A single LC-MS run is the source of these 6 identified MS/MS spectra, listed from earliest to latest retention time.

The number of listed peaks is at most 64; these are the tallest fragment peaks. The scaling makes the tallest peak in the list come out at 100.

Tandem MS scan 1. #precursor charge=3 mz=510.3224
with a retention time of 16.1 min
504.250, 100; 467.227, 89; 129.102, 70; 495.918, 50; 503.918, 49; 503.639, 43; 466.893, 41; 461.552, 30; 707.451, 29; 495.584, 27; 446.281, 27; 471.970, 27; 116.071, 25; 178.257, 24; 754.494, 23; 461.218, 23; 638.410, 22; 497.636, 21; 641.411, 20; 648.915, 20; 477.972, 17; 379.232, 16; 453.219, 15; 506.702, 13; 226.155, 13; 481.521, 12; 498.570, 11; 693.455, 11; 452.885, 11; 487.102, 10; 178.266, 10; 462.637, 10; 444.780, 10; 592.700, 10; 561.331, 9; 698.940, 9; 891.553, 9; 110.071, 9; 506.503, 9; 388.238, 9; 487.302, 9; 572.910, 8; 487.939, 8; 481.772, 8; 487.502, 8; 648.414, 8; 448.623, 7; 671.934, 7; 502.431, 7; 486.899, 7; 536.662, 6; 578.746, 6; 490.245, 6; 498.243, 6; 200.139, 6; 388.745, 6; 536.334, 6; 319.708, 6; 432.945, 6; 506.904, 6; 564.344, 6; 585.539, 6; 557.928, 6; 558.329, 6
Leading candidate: ARGPKKHLKRVAAP
Probability correct: 90%
Competing matches: nothing close
PTMs: none
Formula: C68H121N25O15
Calculated monoisotopic mass: 1527.9474 Da
Backbone bonds with an ion: 5 of 13
Stretches of unproven order: A1-K6, K9-A12
Fragment ions:
504.250, 100 ?; 467.227, 89 ?; 129.102, 70 ?; 495.918, 50 ?; 503.918, 49 ?; 503.639, 43 ?; 466.893, 41 ?; 461.552, 30 ?; 707.451, 29 b13²⁺; 495.584, 27 ?; 446.281, 27 y8²⁺; 471.970, 27 ?; 116.071, 25 y1; 178.257, 24 ?; 754.494, 23 y7; 461.218, 23 ?; 638.410, 22 b6; 497.636, 21 ?; 641.411, 20 y6; 648.915, 20 ?; 477.972, 17 ?; 379.232, 16 b7-H2O²⁺; 453.219, 15 ?; 506.702, 13 ?; 226.155, 13 ?; 481.521, 12 ?; 498.570, 11 ?; 693.455, 11 ?; 452.885, 11 ?; 487.102, 10 ?; 178.266, 10 ?; 462.637, 10 ?; 444.780, 10 b8²⁺; 592.700, 10 ?; 561.331, 9 ?; 698.940, 9 b13-NH3²⁺; 891.553, 9 y8; 110.071, 9 immonium H; 506.503, 9 ?; 388.238, 9 b7²⁺; 487.302, 9 ?; 572.910, 8 ?; 487.939, 8 ?; 481.772, 8 ?; 487.502, 8 ?; 648.414, 8 ?; 448.623, 7 ?; 671.934, 7 b12²⁺; 502.431, 7 ?; 486.899, 7 ?; 536.662, 6 ?; 578.746, 6 ?; 490.245, 6 ?; 498.243, 6 ?; 200.139, 6 ?; 388.745, 6 ?; 536.334, 6 ?; 319.708, 6 b6²⁺; 432.945, 6 ?; 506.904, 6 ?; 564.344, 6 ?; 585.539, 6 ?; 557.928, 6 ?; 558.329, 6 ?

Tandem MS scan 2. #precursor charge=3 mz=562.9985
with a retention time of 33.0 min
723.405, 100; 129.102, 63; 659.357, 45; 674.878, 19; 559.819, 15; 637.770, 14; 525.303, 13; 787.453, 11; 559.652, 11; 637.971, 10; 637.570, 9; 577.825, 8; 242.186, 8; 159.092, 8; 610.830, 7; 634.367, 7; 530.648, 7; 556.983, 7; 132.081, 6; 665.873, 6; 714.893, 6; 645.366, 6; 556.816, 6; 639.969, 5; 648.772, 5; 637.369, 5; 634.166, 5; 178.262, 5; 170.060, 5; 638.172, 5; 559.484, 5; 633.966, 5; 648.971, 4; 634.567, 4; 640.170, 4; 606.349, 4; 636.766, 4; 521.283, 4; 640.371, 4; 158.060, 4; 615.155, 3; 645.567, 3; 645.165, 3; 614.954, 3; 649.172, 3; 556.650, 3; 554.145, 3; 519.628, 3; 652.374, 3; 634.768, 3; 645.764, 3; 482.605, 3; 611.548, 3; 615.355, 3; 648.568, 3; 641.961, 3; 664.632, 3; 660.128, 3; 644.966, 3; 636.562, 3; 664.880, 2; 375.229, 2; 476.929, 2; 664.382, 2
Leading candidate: LKKYLYEIARRHP
Probability correct: 99%
Competing matches: nothing close
PTMs: none
Formula: C79H127N23O18
Calculated monoisotopic mass: 1685.9729 Da
Backbone bonds with an ion: 6 of 12
Stretches of unproven order: Y6-E7, I8-P13
Fragment ions:
723.405, 100 y11²⁺; 129.102, 63 ?; 659.357, 45 y10²⁺; 674.878, 19 ?; 559.819, 15 ?; 637.770, 14 ?; 525.303, 13 y12³⁺; 787.453, 11 y12²⁺; 559.652, 11 ?; 637.971, 10 ?; 637.570, 9 ?; 577.825, 8 y9²⁺; 242.186, 8 b2; 159.092, 8 ?; 610.830, 7 ?; 634.367, 7 ?; 530.648, 7 ?; 556.983, 7 ?; 132.081, 6 ?; 665.873, 6 ?; 714.893, 6 y11-NH3²⁺; 645.366, 6 ?; 556.816, 6 ?; 639.969, 5 ?; 648.772, 5 ?; 637.369, 5 ?; 634.166, 5 ?; 178.262, 5 ?; 170.060, 5 ?; 638.172, 5 ?; 559.484, 5 ?; 633.966, 5 ?; 648.971, 4 ?; 634.567, 4 ?; 640.170, 4 ?; 606.349, 4 ?; 636.766, 4 ?; 521.283, 4 y8²⁺; 640.371, 4 ?; 158.060, 4 ?; 615.155, 3 ?; 645.567, 3 ?; 645.165, 3 ?; 614.954, 3 ?; 649.172, 3 ?; 556.650, 3 ?; 554.145, 3 ?; 519.628, 3 ?; 652.374, 3 ?; 634.768, 3 ?; 645.764, 3 ?; 482.605, 3 y11³⁺; 611.548, 3 ?; 615.355, 3 ?; 648.568, 3 ?; 641.961, 3 ?; 664.632, 3 ?; 660.128, 3 ?; 644.966, 3 ?; 636.562, 3 ?; 664.880, 2 ?; 375.229, 2 y6²⁺; 476.929, 2 ?; 664.382, 2 ?

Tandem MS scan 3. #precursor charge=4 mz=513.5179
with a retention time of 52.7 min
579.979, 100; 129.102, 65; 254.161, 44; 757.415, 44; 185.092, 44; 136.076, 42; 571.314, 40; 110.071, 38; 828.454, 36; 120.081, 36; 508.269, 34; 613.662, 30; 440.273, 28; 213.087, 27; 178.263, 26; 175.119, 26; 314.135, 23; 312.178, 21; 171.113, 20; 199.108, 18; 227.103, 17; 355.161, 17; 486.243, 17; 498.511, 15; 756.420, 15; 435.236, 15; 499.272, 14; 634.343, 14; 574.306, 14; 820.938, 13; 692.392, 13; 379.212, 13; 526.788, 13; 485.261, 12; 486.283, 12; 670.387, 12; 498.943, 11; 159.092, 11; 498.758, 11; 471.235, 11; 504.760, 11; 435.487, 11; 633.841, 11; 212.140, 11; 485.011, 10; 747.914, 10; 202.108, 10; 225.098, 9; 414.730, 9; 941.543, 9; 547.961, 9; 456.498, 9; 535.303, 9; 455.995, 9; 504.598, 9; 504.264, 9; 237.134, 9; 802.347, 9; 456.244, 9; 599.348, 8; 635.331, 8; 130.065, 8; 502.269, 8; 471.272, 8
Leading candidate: DPTPEQWKQIASVMKHR
Probability correct: 99%
Competing matches: nothing close
PTMs: none
Formula: C90H143N27O26S
Calculated monoisotopic mass: 2050.0418 Da
Backbone bonds with an ion: 15 of 16
Stretches of unproven order: D1-P2
Fragment ions:
579.979, 100 y14³⁺; 129.102, 65 ?; 254.161, 44 ?; 757.415, 44 y6; 185.092, 44 a2; 136.076, 42 ?; 571.314, 40 y4; 110.071, 38 immonium H; 828.454, 36 y7; 120.081, 36 ?; 508.269, 34 ?; 613.662, 30 y15³⁺; 440.273, 28 y3; 213.087, 27 b2; 178.263, 26 ?; 175.119, 26 y1; 314.135, 23 b3; 312.178, 21 y2; 171.113, 20 int(PT-CO); 199.108, 18 int(PT); 227.103, 17 int(PE); 355.161, 17 int(PEQ); 486.243, 17 ?; 498.511, 15 ?; 756.420, 15 y12²⁺; 435.236, 15 y14⁴⁺; 499.272, 14 ?; 634.343, 14 ?; 574.306, 14 ?; 820.938, 13 y13²⁺; 692.392, 13 y11²⁺; 379.212, 13 y6²⁺; 526.788, 13 y9-NH3²⁺; 485.261, 12 ?; 486.283, 12 ?; 670.387, 12 y5; 498.943, 11 ?; 159.092, 11 immonium W; 498.758, 11 ?; 471.235, 11 ?; 504.760, 11 ?; 435.487, 11 y14⁴⁺ isotope; 633.841, 11 ?; 212.140, 11 ?; 485.011, 10 ?; 747.914, 10 ?; 202.108, 10 ?; 225.098, 9 ?; 414.730, 9 y7²⁺; 941.543, 9 y8; 547.961, 9 ?; 456.498, 9 ?; 535.303, 9 y9²⁺; 455.995, 9 ?; 504.598, 9 ?; 504.264, 9 ?; 237.134, 9 ?; 802.347, 9 ?; 456.244, 9 ?; 599.348, 8 y10²⁺; 635.331, 8 ?; 130.065, 8 ?; 502.269, 8 ?; 471.272, 8 y8²⁺

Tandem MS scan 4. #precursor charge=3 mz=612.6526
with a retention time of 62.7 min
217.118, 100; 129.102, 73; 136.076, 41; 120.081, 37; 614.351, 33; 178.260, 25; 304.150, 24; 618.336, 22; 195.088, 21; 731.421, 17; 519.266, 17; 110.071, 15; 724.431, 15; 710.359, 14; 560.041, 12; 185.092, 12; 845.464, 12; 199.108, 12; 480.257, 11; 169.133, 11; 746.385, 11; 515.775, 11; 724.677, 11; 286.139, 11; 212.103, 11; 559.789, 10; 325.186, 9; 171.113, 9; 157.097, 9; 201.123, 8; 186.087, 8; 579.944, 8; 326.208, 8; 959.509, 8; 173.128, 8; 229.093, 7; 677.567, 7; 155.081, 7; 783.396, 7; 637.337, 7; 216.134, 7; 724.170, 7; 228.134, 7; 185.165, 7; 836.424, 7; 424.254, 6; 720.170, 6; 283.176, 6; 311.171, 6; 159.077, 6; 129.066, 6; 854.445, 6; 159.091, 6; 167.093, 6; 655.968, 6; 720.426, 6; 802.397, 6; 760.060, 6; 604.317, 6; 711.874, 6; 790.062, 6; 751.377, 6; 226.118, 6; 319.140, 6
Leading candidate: GHPNIVINNAAGNFISPT
Probability correct: 99%
Competing matches: nothing close
PTMs: none
Formula: C81H126N24O25
Calculated monoisotopic mass: 1834.9326 Da
Backbone bonds with an ion: 10 of 17
Stretches of unproven order: G1-H2, P3-I5, A11-F14, P17-T18
Fragment ions:
217.118, 100 y2; 129.102, 73 ?; 136.076, 41 ?; 120.081, 37 immonium F; 614.351, 33 ?; 178.260, 25 ?; 304.150, 24 y3; 618.336, 22 b6; 195.088, 21 b2; 731.421, 17 b7; 519.266, 17 b5; 110.071, 15 immonium H; 724.431, 15 ?; 710.359, 14 b14²⁺; 560.041, 12 ?; 185.092, 12 int(SP); 845.464, 12 b8; 199.108, 12 y2-H2O; 480.257, 11 b9²⁺; 169.133, 11 ?; 746.385, 11 ?; 515.775, 11 b10²⁺; 724.677, 11 ?; 286.139, 11 y3-H2O; 212.103, 11 int(PN); 559.789, 10 ?; 325.186, 9 int(PNI); 171.113, 9 ?; 157.097, 9 int(SP-CO); 201.123, 8 int(IS); 186.087, 8 int(NA); 579.944, 8 ?; 326.208, 8 ?; 959.509, 8 b9; 173.128, 8 int(IS-CO); 229.093, 7 int(NN); 677.567, 7 ?; 155.081, 7 ?; 783.396, 7 ?; 637.337, 7 ?; 216.134, 7 ?; 724.170, 7 ?; 228.134, 7 int(NI); 185.165, 7 ?; 836.424, 7 ?; 424.254, 6 int(PNIV); 720.170, 6 ?; 283.176, 6 ?; 311.171, 6 ?; 159.077, 6 ?; 129.066, 6 int(AG); 854.445, 6 ?; 159.091, 6 ?; 167.093, 6 a2; 655.968, 6 ?; 720.426, 6 ?; 802.397, 6 ?; 760.060, 6 ?; 604.317, 6 ?; 711.874, 6 ?; 790.062, 6 ?; 751.377, 6 ?; 226.118, 6 ?; 319.140, 6 int(GNF)

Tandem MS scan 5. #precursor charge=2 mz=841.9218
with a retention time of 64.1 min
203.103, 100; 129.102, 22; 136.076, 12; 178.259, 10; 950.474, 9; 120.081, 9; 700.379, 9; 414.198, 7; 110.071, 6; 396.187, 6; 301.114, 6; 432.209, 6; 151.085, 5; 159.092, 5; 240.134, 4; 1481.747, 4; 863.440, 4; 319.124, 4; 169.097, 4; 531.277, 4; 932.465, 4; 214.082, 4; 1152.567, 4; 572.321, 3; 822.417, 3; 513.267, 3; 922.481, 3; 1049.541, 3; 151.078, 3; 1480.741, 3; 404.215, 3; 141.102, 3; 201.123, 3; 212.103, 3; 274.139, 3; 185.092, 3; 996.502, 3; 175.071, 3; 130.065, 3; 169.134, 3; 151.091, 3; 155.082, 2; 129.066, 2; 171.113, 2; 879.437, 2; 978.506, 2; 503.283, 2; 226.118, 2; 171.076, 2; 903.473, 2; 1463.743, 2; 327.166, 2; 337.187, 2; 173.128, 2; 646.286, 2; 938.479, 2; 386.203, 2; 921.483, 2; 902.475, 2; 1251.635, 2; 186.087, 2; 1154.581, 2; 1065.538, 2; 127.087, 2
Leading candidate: SSGSLVSYKSWGIGAPS
Probability correct: 99%
Competing matches: nothing close
PTMs: none
Formula: C75H115N19O25
Calculated monoisotopic mass: 1681.8312 Da
Backbone bonds with an ion: 9 of 16
Stretches of unproven order: G3-S4, K9-S10, W11-G14, P16-S17
Fragment ions:
203.103, 100 y2; 129.102, 22 ?; 136.076, 12 immonium Y; 178.259, 10 ?; 950.474, 9 ?; 120.081, 9 ?; 700.379, 9 ?; 414.198, 7 b5-H2O; 110.071, 6 ?; 396.187, 6 ?; 301.114, 6 b4-H2O; 432.209, 6 b5; 151.085, 5 ?; 159.092, 5 immonium W; 240.134, 4 ?; 1481.747, 4 b15 isotope; 863.440, 4 ?; 319.124, 4 b4; 169.097, 4 int(AP); 531.277, 4 b6; 932.465, 4 ?; 214.082, 4 b3-H2O; 1152.567, 4 y11; 572.321, 3 ?; 822.417, 3 ?; 513.267, 3 b6-H2O; 922.481, 3 ?; 1049.541, 3 ?; 151.078, 3 ?; 1480.741, 3 b15; 404.215, 3 a5; 141.102, 3 int(AP-CO); 201.123, 3 int(SL); 212.103, 3 ?; 274.139, 3 y3; 185.092, 3 y2-H2O; 996.502, 3 b10; 175.071, 3 b2; 130.065, 3 ?; 169.134, 3 ?; 151.091, 3 ?; 155.082, 2 ?; 129.066, 2 int(GA); 171.113, 2 int(GI); 879.437, 2 ?; 978.506, 2 ?; 503.283, 2 a6; 226.118, 2 int(GAP); 171.076, 2 ?; 903.473, 2 y9 isotope; 1463.743, 2 ?; 327.166, 2 ?; 337.187, 2 ?; 173.128, 2 int(SL-CO); 646.286, 2 ?; 938.479, 2 ?; 386.203, 2 ?; 921.483, 2 ?; 902.475, 2 y9; 1251.635, 2 y12; 186.087, 2 ?; 1154.581, 2 ?; 1065.538, 2 y10; 127.087, 2 ?

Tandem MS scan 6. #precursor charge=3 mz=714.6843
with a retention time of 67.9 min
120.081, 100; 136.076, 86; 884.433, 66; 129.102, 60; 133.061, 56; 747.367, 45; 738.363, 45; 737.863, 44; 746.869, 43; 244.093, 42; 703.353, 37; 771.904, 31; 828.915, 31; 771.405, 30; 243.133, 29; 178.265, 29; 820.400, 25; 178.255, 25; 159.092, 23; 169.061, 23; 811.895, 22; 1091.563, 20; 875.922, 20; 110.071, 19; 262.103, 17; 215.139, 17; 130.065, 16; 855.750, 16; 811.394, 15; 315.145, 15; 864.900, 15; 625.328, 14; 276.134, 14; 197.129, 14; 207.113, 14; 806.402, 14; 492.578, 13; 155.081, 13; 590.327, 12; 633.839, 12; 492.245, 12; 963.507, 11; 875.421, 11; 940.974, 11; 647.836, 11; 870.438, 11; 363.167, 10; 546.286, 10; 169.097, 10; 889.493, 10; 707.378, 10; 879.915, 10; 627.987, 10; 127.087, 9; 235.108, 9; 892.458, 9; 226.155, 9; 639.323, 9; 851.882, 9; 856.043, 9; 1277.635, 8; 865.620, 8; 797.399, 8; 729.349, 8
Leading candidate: [Gln->pyro-Glu]-QDPKGNRIAQWQSFQLEGG
Probability correct: 99%
Competing matches: nothing close
PTMs: cyclisation to pyroglutamate on the N-terminus
Formula: C94H140N28O30
Calculated monoisotopic mass: 2141.0290 Da
Backbone bonds with an ion: 10 of 18
Stretches of unproven order: Q1-I8
Fragment ions:
120.081, 100 immonium F; 136.076, 86 ?; 884.433, 66 b15²⁺; 129.102, 60 ?; 133.061, 56 y2; 747.367, 45 b13²⁺ isotope; 738.363, 45 b13-NH3²⁺; 737.863, 44 b13-H2O²⁺; 746.869, 43 b13²⁺; 244.093, 42 y3-H2O; 703.353, 37 b12²⁺; 771.904, 31 ?; 828.915, 31 ?; 771.405, 30 ?; 243.133, 29 int(LE); 178.265, 29 ?; 820.400, 25 b14²⁺; 178.255, 25 ?; 159.092, 23 immonium W; 169.061, 23 ?; 811.895, 22 b14-NH3²⁺; 1091.563, 20 b10; 875.922, 20 b15-NH3²⁺; 110.071, 19 ?; 262.103, 17 y3; 215.139, 17 int(LE-CO); 130.065, 16 ?; 855.750, 16 ?; 811.394, 15 b14-H2O²⁺; 315.145, 15 int(QW); 864.900, 15 ?; 625.328, 14 ?; 276.134, 14 int(FQ); 197.129, 14 ?; 207.113, 14 int(SF-CO); 806.402, 14 ?; 492.578, 13 ?; 155.081, 13 ?; 590.327, 12 ?; 633.839, 12 ?; 492.245, 12 ?; 963.507, 11 b9; 875.421, 11 ?; 940.974, 11 b16²⁺; 647.836, 11 ?; 870.438, 11 ?; 363.167, 10 int(QSF); 546.286, 10 b10²⁺; 169.097, 10 ?; 889.493, 10 ?; 707.378, 10 ?; 879.915, 10 ?; 627.987, 10 ?; 127.087, 9 ?; 235.108, 9 int(SF); 892.458, 9 b8; 226.155, 9 int(PK); 639.323, 9 b11²⁺; 851.882, 9 ?; 856.043, 9 ?; 1277.635, 8 b11; 865.620, 8 ?; 797.399, 8 ?; 729.349, 8 ?

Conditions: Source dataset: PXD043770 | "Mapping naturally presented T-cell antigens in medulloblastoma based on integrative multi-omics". The material is from Homo sapiens. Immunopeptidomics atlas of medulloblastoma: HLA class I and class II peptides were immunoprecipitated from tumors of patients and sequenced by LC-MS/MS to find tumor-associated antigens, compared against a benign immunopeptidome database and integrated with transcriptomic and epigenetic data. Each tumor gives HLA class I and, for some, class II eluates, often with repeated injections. Experimental condition: material: brain tumor tissue; clinical group: medulloblastoma; extract: HLA class II immunoprecipitation (Tü39 and L243). No protease was used to prepare these peptides. The mass spectrometer used was Orbitrap Fusion Lumos, with HCD as the fragmentation method.